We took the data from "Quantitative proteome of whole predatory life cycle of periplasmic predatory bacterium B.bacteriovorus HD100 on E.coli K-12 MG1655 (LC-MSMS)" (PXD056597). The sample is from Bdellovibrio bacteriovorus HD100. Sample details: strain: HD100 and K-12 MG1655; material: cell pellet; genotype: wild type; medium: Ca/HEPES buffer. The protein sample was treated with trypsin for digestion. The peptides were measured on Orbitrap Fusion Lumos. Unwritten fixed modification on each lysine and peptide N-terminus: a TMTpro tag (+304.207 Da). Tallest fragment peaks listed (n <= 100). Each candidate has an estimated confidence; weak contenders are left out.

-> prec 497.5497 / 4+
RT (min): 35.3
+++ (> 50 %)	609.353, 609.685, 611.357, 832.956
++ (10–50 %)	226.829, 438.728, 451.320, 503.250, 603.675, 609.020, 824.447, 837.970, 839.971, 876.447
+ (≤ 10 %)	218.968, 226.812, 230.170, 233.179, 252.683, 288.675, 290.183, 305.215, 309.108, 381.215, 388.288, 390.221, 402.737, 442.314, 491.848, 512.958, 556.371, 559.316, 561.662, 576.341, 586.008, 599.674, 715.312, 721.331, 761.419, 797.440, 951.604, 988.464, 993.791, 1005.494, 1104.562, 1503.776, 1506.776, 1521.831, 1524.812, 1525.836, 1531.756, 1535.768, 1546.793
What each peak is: 288.68: b2++ | 305.22: tag ion | 381.22: b4++ | 438.73: b5++ | 442.31: y2++ | 451.32: y1 | 491.85: y3++ | 503.25: b6++ | 512.96: b8+++ | 556.37: y4++ | 559.32: b2-NH3 | 576.34: b2 | 761.42: b4 | 876.45: b5 | 988.46: b6-NH3 | 1005.49: b6 | 1104.56: b7
Assignment: RDANDEVKK
Estimated probability: 99%
Molecular formula: C67[13C]21H150N18[15N]6O26 | Monoisotopic mass: 1986.1680 Da | Error: +0.9 ppm | Backbone bonds with an ion: 6 of 8 | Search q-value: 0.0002 | Source protein: Ribosome-recycling factor (frr, P61302) | Position in protein: 134-142 | Order not fixed by the main ion series: R1-D2, A3-N4